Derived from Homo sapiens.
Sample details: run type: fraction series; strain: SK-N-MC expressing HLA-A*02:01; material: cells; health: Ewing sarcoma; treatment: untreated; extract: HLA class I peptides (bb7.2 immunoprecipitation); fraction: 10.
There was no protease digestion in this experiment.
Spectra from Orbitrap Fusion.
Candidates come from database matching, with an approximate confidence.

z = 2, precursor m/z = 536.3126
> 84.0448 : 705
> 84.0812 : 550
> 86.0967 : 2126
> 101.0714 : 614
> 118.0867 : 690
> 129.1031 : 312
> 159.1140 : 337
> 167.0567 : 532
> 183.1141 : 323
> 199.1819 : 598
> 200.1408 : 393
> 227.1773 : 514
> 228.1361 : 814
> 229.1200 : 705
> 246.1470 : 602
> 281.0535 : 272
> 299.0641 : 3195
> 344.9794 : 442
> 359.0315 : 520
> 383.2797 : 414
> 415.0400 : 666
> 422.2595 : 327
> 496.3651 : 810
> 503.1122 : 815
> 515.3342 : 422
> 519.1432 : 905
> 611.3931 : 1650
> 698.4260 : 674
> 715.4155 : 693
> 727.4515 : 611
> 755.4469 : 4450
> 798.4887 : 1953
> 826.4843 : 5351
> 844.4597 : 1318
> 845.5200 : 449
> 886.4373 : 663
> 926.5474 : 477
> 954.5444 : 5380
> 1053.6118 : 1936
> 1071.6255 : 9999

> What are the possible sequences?
RLLLDSGAQV, probability 99%

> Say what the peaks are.
84.0448 (Imm-Q-NH3), 86.0967 (Imm-L/I), 101.0714 (Imm-Q), 118.0867 (y1+), 199.1819 (int LL-CO), 227.1773 (int LL), 228.1361 (y2-H2O+), 229.1200 (y2-NH3+), 246.1470 (y2+), 383.2797 (b3+), 496.3651 (b4+), 611.3931 (b5+), 698.4260 (b6+), 727.4515 (a7+), 755.4469 (b7+), 798.4887 (a8+), 826.4843 (b8+), 926.5474 (a9+), 954.5444 (b9+), 1071.6255 (precursor+)

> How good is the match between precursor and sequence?
Error +2.1 ppm vs. calculated m/z 536.3115.